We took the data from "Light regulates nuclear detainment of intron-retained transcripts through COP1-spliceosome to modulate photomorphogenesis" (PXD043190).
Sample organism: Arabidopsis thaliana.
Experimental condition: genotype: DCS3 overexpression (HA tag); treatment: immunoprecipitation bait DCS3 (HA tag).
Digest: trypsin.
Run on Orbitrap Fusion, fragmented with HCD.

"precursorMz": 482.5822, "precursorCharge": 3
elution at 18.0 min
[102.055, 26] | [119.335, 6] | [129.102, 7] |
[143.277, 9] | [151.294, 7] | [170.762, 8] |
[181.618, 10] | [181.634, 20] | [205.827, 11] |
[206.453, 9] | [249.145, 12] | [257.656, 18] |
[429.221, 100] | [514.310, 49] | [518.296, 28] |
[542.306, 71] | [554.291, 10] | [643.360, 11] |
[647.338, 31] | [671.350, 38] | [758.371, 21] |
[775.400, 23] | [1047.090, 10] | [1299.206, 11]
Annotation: b4 429.22, b5 542.31, a5 514.31, b6 671.35, y6 647.34, y5 518.30, E immonium 102.06, y7 775.40, y7-NH3 758.37, y1-H2O 129.10
Leading candidate: SRANIEQEGNTVK
Confidence: fairly high, 90%
Alternatives: nothing close
Elemental formula: C58H100N20O23
Monoisotopic mass: 1444.7270 Da
Error: -1.6 ppm
Intensity explained: 72%
Backbone bonds with an ion: 5 of 12
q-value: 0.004
From protein: Lipoxygenase 2, chloroplastic (LOX2, P38418)